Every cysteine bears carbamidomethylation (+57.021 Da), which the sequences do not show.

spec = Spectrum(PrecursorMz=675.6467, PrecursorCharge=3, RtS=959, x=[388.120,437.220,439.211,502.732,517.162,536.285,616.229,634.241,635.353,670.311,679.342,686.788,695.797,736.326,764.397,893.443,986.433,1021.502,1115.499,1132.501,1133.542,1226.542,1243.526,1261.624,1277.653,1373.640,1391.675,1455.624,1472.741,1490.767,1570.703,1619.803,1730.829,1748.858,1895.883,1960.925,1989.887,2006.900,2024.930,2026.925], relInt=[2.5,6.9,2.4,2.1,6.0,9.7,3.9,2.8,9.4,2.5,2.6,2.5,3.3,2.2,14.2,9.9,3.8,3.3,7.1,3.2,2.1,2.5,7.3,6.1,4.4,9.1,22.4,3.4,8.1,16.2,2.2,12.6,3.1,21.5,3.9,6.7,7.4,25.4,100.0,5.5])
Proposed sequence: EM(+15.99)EEVNKQQEEVVFDR
Confidence: 99%
Modified residues: oxidation on M2; Mass error: +1.3 ppm; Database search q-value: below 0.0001; Measured neutral mass: 2023.918 Da; Stretches of unproven order: K7-Q8, F14-R16
Explained peaks:
388.120: b3-H2O
437.220: y3
517.162: b4-H2O
536.285: y4
616.229: b5-H2O
634.241: b5
635.353: y5
686.788: b11-H2O++
695.797: b11++
736.326: b12-H2O++
764.397: y6
893.443: y7
986.433: b8-H2O
1021.502: y8
1132.501: b9
1243.526: b10-H2O
1277.653: y10
1472.741: y12-H2O
1490.767: y12
1570.703: b13-H2O
1619.803: y13
1730.829: y14-H2O
1748.858: y14
1895.883: y15
2024.930: p

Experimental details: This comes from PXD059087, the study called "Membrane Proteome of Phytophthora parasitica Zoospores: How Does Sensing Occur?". The sample was prepared from Phytophthora nicotianae. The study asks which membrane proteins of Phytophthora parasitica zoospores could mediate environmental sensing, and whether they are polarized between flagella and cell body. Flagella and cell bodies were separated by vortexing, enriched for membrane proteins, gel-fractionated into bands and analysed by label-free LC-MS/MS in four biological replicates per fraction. Peptides were generated by digestion with trypsin. Acquired on timsTOF Pro.